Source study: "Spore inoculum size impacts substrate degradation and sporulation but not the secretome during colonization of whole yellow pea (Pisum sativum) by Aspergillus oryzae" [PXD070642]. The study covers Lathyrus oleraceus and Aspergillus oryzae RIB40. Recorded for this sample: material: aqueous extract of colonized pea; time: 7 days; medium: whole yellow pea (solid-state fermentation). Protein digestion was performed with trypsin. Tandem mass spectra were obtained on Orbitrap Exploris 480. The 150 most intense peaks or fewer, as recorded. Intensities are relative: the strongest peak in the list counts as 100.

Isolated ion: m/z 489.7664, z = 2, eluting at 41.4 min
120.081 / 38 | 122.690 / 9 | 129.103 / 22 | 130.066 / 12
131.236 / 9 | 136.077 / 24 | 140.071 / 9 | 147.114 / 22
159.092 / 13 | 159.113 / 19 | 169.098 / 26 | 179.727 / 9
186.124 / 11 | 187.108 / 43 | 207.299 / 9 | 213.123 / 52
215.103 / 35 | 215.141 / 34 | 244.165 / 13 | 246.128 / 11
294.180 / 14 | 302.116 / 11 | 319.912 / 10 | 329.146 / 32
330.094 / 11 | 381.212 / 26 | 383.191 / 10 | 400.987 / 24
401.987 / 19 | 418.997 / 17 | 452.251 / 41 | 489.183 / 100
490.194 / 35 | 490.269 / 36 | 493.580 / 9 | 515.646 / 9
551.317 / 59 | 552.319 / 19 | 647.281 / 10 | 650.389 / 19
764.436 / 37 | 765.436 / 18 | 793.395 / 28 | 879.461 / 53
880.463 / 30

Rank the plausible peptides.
{"VDNVVASFK": "secure"}

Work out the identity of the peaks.
120.081	F immonium
129.103	y_1-H2O
147.114	y_1
187.108	a_2
215.103	b_2
294.180	y_2
329.146	b_3
381.212	y_3
452.251	y_4
551.317	y_5
552.319	y_5 13C
650.389	y_6
764.436	y_7
765.436	y_7 13C
879.461	y_8
880.463	y_8 13C